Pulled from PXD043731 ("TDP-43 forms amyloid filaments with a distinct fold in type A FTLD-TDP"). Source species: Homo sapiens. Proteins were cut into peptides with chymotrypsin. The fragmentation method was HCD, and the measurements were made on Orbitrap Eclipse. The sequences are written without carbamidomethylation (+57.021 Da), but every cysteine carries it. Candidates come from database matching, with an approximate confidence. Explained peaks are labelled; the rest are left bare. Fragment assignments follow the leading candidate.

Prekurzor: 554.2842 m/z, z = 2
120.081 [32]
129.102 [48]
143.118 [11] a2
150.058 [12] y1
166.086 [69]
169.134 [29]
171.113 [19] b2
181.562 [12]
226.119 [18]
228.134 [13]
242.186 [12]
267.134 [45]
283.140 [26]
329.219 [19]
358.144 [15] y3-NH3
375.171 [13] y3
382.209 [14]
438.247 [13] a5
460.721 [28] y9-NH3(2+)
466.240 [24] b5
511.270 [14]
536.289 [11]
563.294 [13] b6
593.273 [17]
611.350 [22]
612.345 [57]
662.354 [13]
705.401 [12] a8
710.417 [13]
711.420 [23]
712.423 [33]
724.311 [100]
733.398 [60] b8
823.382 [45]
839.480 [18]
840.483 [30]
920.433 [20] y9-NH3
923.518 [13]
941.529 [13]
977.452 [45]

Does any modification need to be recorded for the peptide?
No, nothing to report.

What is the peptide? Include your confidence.
GLSAHPVAPQM, very strong, 99%